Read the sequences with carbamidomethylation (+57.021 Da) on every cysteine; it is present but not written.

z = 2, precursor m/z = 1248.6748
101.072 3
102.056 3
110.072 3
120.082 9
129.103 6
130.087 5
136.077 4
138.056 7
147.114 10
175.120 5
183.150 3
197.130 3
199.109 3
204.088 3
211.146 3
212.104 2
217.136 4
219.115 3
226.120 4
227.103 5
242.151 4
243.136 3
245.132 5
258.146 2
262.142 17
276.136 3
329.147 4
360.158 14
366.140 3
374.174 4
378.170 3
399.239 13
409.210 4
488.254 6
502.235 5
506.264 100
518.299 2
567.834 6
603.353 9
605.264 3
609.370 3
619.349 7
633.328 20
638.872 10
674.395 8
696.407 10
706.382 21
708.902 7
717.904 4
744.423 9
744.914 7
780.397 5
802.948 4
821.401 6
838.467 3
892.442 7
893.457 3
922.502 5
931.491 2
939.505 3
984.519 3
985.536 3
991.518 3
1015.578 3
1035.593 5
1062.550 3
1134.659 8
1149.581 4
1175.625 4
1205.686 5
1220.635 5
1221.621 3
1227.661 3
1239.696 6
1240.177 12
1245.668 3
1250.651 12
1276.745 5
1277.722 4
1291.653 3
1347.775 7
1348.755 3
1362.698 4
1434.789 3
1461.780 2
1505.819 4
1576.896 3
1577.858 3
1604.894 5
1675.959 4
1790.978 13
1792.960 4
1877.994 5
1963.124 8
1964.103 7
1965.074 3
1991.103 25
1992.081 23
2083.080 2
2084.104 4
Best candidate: RIEPLSPELVAAASAVADSLPFDK (very high)
Formula: C112H182N28O36
Error: +3.2 ppm
Bonds covered: 19 of 23
From protein: Small ribosomal subunit protein mS31 (MRPS31, Q92665)
Protein's organism: Homo sapiens
Observed mass: 2495.335 Da
Peak identities: y1+ +K 147.114, y2+ +D 262.142, y3+ +F 409.210, y4+ +P 506.264, y5+ +L 619.349, y6+ +S 706.382, y7+ +D 821.401, y8+ +A 892.442, y9+ +V 991.518, y10+ +A 1062.550, y11+ +S 1149.581, y12+ +A 1220.635, y13+ +A 1291.653, y14+ +A 1362.698, y15+ +V 1461.780, b3+ +RIE 399.239, b5+ +PL 609.370, b6+ +S 696.407, b8+ +PE 922.502, b9+ +L 1035.593, b10+ +V 1134.659, b11+ +A 1205.686, b12+ +A 1276.745, b12++ 638.872, b13+ +A 1347.775, b13++ 674.395, b14+ +S 1434.789, b14++ 717.904, b15+ +A 1505.819, b16+ +V 1604.894, b16++ 802.948, b17+ +A 1675.959, b17++ 838.467, b18+ +D 1790.978, b19+ +S 1877.994, b19++ 939.505, b20+ +L 1991.103, b23++ +PFD 1175.625, y1-H2O+ 129.103, y1-NH3+ 130.087, y4-H2O+ 488.254, b14-H2O++ 708.902, b15-H2O++ 744.423, b15-NH3++ 744.914, parent-H2O++ 1239.696, parent-NH3++ 1240.177, PL-CO internal 183.150, EP-CO internal 199.109, PL internal 211.146, PF-CO internal 217.136, EP internal 227.103, VAA internal 242.151, IE internal 243.136, PF internal 245.132, SAV internal 258.146, PFD internal 360.158, immonium E 102.056, immonium F 120.082

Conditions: The sample material stems from Homo sapiens. Digest: trypsin. The fragmentation method was HCD.